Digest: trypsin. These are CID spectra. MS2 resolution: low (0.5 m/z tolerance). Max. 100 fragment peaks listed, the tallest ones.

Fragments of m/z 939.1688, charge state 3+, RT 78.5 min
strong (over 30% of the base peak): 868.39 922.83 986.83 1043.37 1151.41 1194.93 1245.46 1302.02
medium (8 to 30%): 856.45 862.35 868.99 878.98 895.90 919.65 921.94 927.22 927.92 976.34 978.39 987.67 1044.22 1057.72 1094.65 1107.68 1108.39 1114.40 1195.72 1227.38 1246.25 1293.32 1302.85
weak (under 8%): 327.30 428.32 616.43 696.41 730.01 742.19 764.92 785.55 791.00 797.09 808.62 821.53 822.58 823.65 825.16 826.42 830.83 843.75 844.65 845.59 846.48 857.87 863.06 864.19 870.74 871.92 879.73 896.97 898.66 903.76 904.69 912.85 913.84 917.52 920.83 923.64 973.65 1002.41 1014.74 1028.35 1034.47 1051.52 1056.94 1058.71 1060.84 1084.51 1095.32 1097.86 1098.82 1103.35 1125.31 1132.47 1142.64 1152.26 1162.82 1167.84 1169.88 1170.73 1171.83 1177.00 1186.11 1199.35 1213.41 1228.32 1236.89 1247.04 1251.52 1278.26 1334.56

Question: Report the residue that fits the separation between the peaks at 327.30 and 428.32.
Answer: A gap of 101.02 fits threonine (T), residue mass 101.05.

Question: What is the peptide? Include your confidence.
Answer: NVLTSSEIQSADIIILAVDKNVEMGR
Chance of being right: 99%
Other contenders: -

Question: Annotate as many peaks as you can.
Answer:
mz,ion
878.98,y16^2+
922.83,y17^2+
986.83,y18^2+
1043.37,y19^2+
1107.68,y20^2+
1151.41,y21^2+
1194.93,y22^2+
1302.02,y24^2+
868.39,y24^3+
327.30,b3
428.32,b4
1227.38,b23^2+
1245.46,y23^2+ or b12